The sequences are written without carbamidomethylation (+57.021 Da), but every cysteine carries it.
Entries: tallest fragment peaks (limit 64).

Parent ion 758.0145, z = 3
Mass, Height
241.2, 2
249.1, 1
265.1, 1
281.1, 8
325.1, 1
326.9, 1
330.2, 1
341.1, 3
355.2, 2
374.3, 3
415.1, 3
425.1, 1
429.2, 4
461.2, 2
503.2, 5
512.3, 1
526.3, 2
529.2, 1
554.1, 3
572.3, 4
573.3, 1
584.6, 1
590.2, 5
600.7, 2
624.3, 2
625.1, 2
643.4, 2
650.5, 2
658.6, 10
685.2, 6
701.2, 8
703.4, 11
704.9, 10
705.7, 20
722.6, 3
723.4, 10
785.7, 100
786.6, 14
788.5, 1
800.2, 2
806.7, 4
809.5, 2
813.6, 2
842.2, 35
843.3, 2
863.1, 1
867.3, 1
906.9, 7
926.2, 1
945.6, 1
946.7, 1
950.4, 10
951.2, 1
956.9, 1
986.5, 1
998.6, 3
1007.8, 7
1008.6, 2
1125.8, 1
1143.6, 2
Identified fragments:
624.3,y_12++
785.7,y_15++ +PPQ
842.2,y_16++ +L
906.9,y_17++ +E
950.4,y_18++ +S
1007.8,y_19++ +D
374.3,b_3 +(ac)-SED
590.2,b_5 +SE
703.4,b_6 +L
998.6,y_19-H2O++
241.2,b_2-H2O
572.3,b_5-H2O
573.3,b_5-H2O isotope
First choice: (ac)-SEDSELPPQTASEAPSEGSRR (confidence 0.40)
Precursor neutral mass: 2271.022 Da

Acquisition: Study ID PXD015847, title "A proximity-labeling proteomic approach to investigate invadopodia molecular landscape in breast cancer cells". This one is from Homo sapiens. BioID proximity biotinylation was used to map the in-cell neighbours of the invadopodia protein Tks5 in MDA-MB-231 breast cancer cells seeded on gelatin. Biotinylated proteins captured from cells expressing full-length Tks5-BirA*, PX-domain-deleted Tks5-BirA* (short form, not localized to invadopodia) or BirA* alone were compared by label-free quantification, with biological duplicates each injected three times. Experimental condition: strain: MDA-MB-231; material: cells; extract: avidin pulldown of biotinylated proteins. Peptides were generated by digestion with trypsin. MS used: LTQ Orbitrap Velos. Low-resolution MS/MS; allow 0.5 m/z on fragment masses.